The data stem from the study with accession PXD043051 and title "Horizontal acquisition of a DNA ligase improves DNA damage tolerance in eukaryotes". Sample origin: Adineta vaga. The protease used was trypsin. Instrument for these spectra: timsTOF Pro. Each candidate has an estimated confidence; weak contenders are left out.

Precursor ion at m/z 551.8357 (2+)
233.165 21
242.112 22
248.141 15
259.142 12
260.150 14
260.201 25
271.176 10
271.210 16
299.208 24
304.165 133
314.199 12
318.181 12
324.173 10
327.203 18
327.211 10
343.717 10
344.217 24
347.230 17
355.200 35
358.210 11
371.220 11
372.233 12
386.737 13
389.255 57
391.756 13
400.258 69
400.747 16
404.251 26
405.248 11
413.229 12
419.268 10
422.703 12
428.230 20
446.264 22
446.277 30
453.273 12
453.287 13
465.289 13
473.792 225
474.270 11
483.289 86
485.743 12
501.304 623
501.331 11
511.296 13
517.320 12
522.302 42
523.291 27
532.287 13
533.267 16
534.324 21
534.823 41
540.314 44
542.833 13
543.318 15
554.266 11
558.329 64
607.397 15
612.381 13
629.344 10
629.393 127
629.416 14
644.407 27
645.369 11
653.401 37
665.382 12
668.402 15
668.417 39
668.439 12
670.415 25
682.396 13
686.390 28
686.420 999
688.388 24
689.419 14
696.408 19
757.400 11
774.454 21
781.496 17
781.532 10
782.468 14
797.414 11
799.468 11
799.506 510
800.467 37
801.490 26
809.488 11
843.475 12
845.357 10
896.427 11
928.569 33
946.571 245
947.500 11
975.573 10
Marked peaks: 260.201 y2 +LK, 347.230 y3 +S, 404.251 y4 +G, 501.304 y5 +P, 629.393 y6 +K, 686.420 y7 +G, 343.717 y7^2, 799.506 y8 +I, 400.258 y8^2, 946.571 y9 +F, 473.792 y9^2, 304.165 b3 +GVF, 474.270 b5 +IG, 843.475 b9, 483.289 y5-18, 612.381 y6-17, 668.402 y7-18, 781.496 y8-18, 782.468 y8-17, 928.569 y9-18, 682.396 b7-17, 413.229 b9-18^2, 446.277 a5, 542.833 precursor-18^2, 543.318 precursor-17^2, 242.112 int PGS, 299.208 int IGK, 318.181 int FIG, 355.200 int PGSL
Likeliest peptide: GVFIGKPGSLK
Match probability: 99%
Next best: none close
Formula: C52H87N13O13; Matched intensity: 74%; Observed mass: 1101.657 Da